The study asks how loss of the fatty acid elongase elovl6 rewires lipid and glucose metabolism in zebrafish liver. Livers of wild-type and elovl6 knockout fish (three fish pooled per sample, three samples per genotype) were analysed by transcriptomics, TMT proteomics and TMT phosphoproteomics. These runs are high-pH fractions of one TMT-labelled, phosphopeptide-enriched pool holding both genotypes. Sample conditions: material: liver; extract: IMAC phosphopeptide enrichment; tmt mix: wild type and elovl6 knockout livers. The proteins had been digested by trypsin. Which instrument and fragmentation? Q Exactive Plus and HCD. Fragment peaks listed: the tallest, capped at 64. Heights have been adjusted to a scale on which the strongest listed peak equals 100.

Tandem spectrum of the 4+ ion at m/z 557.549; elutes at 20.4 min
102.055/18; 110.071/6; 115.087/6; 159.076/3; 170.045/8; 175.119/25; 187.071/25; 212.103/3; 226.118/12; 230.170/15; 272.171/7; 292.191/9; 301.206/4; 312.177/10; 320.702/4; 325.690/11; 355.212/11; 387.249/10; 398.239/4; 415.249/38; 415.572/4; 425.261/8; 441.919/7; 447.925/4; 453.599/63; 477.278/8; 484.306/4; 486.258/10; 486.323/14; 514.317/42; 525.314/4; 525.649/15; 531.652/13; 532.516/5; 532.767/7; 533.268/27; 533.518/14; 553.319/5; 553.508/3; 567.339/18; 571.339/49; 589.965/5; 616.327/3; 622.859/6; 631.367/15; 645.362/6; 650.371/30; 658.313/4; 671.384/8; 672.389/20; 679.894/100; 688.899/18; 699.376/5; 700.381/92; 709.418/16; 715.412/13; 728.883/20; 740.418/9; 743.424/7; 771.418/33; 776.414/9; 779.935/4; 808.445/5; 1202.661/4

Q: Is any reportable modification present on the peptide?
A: Yes, it carries a TMT 6/10/11-plex tag on the N-terminus, a TMT 6/10/11-plex tag on K10 and phosphorylation on S12.

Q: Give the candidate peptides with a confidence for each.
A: (tmt)-AGGVGEAPQK(tmt)GS(ph)PQIHR, very high

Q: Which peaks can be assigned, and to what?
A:
| m/z | ion |
|---|---|
| 102.055 | imm(E) |
| 110.071 | imm(H) |
| 159.076 | internal GE-28 |
| 175.119 | y1 |
| 187.071 | internal GE |
| 226.118 | internal PQ |
| 230.170 | tag ion |
| 301.206 | b1 |
| 312.177 | y2 |
| 325.690 | y5^2+ |
| 415.249 | b3 |
| 425.261 | y3 |
| 486.258 | y10^3+ |
| 486.323 | a4 |
| 514.317 | b4 |
| 553.319 | y4 |
| 567.339 | y8-98^2+ |
| 571.339 | b5 |
| 616.327 | y8^2+ |
| 631.367 | y9-98^2+ |
| 650.371 | y5 |
| 672.389 | a6 |
| 679.894 | y10-98^2+ |
| 700.381 | b6 |
| 715.412 | y11-98^2+ |
| 728.883 | y10^2+ |
| 740.418 | b12-98^2+ |
| 743.424 | a7 |
| 771.418 | b7 |
| 776.414 | y7-98 |
| 779.935 | y12-98^2+ |
| 808.445 | y13-98^2+ |

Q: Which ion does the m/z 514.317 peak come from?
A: Identity of m/z 514.317: b4 - the first 4 residues (AGGV), charge 1+.

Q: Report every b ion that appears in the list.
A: b1, b3, b4, b5, b6 and b7.

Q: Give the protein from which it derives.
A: Transmembrane and coiled-coil domains protein 1b isoform X1 (tmcc1b, A0AC58GQW0), residues 138 to 154.

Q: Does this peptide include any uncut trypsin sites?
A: 1 altogether: after K10.